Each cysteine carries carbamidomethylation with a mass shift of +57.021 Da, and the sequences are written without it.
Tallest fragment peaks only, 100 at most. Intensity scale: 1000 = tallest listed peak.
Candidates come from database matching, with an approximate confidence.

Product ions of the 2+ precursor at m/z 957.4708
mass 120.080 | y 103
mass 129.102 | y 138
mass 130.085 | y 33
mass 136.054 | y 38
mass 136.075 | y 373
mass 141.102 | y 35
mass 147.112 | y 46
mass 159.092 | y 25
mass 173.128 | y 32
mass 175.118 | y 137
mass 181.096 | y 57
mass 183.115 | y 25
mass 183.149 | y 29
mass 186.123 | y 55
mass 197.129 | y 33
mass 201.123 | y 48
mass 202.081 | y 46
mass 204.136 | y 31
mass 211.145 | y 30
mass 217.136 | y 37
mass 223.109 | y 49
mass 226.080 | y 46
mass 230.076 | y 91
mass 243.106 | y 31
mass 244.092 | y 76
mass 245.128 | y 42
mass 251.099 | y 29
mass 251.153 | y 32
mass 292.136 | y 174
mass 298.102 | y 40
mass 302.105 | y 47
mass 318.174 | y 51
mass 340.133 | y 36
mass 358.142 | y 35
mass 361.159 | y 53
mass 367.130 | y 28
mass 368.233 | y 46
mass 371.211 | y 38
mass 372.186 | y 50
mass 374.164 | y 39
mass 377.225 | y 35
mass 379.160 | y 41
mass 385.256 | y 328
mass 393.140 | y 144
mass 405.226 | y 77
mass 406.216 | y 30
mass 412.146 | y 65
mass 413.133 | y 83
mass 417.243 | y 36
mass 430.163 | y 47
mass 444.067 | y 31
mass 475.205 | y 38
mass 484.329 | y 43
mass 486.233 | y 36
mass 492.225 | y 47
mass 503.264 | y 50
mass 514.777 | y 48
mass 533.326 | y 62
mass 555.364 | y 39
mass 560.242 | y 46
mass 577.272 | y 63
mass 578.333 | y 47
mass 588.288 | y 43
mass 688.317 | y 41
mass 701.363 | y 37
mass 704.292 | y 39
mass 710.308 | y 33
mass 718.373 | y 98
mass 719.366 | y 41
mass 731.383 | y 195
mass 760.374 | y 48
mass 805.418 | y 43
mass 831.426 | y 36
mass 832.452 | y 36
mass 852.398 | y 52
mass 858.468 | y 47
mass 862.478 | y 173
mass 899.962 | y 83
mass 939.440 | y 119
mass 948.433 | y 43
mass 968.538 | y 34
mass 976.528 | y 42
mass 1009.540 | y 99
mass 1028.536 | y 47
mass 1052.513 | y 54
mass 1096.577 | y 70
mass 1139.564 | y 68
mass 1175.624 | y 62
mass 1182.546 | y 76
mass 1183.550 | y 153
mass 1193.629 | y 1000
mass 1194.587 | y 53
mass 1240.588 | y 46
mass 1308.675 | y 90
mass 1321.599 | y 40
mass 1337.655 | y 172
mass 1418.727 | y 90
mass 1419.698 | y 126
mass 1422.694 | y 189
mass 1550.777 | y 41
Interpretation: LSYQNDPSFGSYAVPIR (prob. 0.99)
Modified residues: none
Chemical formula: C87H128N22O27
Calculated monoisotopic mass: 1912.9319 Da
Explained intensity: 40%
Bond coverage: 12 of 16
Protein: Desmocollin-2 (Dsc2, P55292)
Protein positions: 635-651
Order not shown by the fragments: L1-S2, G10-Y12, P15-I16
Interpreted peaks: 120.08 is Imm-F, 136.08 is Imm-Y, 173.13 is a2+, 175.12 is y1+, 183.12 is b2-H2O+, 201.12 is b2+, 368.23 is y3-NH3+, 379.16 is internal SYQ, 385.26 is y3+, 484.33 is y4+, 555.36 is y5+, 588.29 is b5-H2O+, 704.29 is b6-NH3+, 862.48 is y8+, 1009.54 is y9+, 1096.58 is y10+, 1175.62 is y11-H2O+, 1193.63 is y11+, 1308.68 is y12+, 1422.69 is y13+, 1550.78 is y14+

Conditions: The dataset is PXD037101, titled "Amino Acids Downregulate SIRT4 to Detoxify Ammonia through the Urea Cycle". The biological material was derived from Mus musculus. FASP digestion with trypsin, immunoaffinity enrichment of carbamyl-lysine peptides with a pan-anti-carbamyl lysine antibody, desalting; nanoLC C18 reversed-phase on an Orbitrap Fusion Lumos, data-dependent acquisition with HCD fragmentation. The sample: material: liver; extract: carbamyl-lysine peptide immunoenrichment. The digest was prepared with trypsin. MS2 spectra: HCD, acquired on Orbitrap Fusion Lumos.